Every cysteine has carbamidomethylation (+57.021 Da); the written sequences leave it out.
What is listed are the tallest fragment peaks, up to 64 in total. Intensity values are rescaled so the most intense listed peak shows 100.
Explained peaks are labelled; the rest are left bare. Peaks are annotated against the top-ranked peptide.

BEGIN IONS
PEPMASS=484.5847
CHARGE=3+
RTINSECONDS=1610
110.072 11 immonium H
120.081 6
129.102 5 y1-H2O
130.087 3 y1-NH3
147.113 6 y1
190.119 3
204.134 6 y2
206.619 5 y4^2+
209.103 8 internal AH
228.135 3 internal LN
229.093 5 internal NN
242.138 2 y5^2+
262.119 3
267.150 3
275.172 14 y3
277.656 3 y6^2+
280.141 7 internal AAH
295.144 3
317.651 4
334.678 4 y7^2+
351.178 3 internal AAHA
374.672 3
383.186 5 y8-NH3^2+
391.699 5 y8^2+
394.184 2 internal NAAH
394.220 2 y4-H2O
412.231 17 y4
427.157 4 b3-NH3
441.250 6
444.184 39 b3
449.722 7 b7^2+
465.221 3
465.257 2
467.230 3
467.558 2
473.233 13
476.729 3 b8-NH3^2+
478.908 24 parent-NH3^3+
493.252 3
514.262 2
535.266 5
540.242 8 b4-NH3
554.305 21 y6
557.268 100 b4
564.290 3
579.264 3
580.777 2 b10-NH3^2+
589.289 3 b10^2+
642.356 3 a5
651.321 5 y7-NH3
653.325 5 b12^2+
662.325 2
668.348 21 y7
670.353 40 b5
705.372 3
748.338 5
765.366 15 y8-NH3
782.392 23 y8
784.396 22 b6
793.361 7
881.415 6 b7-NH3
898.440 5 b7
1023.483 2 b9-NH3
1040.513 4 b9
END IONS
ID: (+43.01)-REDLLNNAAHAGK
P(correct): 99%
Runners-up: none in contention
Mods: carbamylation on the N-terminus
Matched intensity: 85%
From protein: 4-aminobutyrate aminotransferase, mitochondrial (ABAT, P80404)
Residues whose order the peaks leave open: R1-D3

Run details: Biological source: Homo sapiens. Sample details: clinical group: histologically normal; time: adult; material: kidney; extract: basic reversed-phase peptide fractionation; method: basic reversed-phase fractionation, LTQ Orbitrap Velos; fraction: 18. Digestion: trypsin. These are HCD spectra.